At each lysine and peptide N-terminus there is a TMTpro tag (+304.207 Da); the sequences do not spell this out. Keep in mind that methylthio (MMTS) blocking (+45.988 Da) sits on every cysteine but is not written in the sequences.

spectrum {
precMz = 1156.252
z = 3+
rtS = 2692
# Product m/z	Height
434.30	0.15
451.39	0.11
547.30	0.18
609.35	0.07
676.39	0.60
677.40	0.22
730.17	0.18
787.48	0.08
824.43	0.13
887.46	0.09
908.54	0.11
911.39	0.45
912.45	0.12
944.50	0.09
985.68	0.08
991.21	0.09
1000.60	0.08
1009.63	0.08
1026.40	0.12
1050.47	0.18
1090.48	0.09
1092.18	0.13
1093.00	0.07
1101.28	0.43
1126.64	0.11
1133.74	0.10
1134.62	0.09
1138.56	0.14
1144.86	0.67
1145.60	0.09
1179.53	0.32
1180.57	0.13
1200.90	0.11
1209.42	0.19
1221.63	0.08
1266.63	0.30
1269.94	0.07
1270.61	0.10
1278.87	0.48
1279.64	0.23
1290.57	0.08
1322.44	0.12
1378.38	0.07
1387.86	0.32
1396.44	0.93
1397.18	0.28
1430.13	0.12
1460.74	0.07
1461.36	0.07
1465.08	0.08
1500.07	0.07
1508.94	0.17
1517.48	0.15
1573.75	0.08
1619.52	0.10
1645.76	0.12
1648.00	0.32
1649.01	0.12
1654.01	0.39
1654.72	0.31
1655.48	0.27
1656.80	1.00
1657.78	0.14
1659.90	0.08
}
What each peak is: 451.39 y1 +K; 609.35 y3 +AS; 824.43 y5 +SQ; 911.39 y6 +S; 1026.40 y7 +D; 730.17 y8++ +K; 1573.75 y9 +D; 787.48 y9++; 908.54 y11++ +NQ; 1101.28 y15++; 1144.86 y16++ +S; 1209.42 y17++ +E; 1290.57 y18++ +Y; 1396.44 y20++ +PN; 1460.74 y21++ +E; 1517.48 y22++ +I; 547.30 b2 +EI; 676.39 b3 +E; 887.46 b5 +PN; 1050.47 b6 +Y; 1179.53 b7 +E; 1266.63 b8 +S; 1278.87 b17++; 1322.44 b18++ +S; 1430.13 b20++ +SQ; 1465.08 b21++ +A; 1092.18 y15-H2O++; 434.30 b1 or y1-NH3; 1508.94 b22++ or y22-NH3++; 677.40 b3 M+1; 912.45 y6 M+1; 1180.57 b7 M+1
Candidate peptides: {"EIEPNYESPSSNNQDKDSSQASK": "99%"}
Calculated monoisotopic mass: 3465.7317 Da
Bond coverage: 16 of 22
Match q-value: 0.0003
Source protein: Inactive tyrosine-protein kinase PEAK1 (PEAK1, Q9H792)
Location: 382-404
Stretches of unproven order: P4-N5, P9-N12, N13-Q14, S19-Q20

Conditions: organism=Homo sapiens. Recorded for this sample: strain: neuroblastoma cell line expressing inducible ALK-BirA*; material: cells; extract: streptavidin pull-down of biotinylated proteins. Protein digestion was performed with trypsin. Precursors were fragmented using CID; instrument: Orbitrap Fusion Lumos. The fragment scans are low resolution (about ±0.5 m/z).